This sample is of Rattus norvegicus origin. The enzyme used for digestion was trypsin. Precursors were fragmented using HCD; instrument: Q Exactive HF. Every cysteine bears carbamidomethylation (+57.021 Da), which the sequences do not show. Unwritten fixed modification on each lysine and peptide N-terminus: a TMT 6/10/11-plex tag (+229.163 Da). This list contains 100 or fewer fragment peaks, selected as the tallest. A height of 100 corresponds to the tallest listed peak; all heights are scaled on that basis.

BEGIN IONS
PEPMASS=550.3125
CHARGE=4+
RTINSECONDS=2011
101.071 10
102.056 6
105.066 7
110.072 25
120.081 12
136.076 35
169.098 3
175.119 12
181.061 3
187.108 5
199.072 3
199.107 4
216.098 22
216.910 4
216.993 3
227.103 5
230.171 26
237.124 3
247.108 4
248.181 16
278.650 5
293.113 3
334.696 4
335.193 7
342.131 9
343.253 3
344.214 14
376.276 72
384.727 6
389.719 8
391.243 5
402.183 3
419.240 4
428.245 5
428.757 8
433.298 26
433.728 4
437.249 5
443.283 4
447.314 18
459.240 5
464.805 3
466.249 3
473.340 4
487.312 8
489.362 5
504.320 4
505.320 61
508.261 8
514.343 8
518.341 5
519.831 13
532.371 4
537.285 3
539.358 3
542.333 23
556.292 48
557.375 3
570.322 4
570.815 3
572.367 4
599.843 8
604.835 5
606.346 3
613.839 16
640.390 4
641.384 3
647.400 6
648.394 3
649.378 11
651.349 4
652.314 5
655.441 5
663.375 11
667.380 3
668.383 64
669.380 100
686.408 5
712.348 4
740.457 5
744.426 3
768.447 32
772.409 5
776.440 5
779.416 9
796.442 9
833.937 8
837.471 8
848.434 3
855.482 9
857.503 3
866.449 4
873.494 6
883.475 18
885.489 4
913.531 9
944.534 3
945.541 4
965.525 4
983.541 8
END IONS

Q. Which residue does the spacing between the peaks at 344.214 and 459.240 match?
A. Between the peaks lies a gap of 115.026, matching aspartate (D), for which the residue mass is 115.027.

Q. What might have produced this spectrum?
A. NDIRPLSNSVPEDVGK (99%)

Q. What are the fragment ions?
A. immonium E at 102.056, cleaved tag at 230.171, int(PED) at 342.131, b1 at 344.214, y1 at 376.276, y6-H2O^2 at 428.245, y2 at 433.298, y6^2 at 437.249, b2 at 459.240, y3 at 532.371, b8^2 at 570.322, b9-H2O^2 at 604.835, b9^2 at 613.839, y4 at 647.400, b10^2 at 663.375, y5 at 776.440, b13^2 at 833.937, y6-H2O at 855.482, y6 at 873.494, b14^2 at 883.475

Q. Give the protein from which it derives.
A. Small glutamine-rich tetratricopeptide repeat-containing protein beta (Sgtb, Q80W98), residues 69 to 84.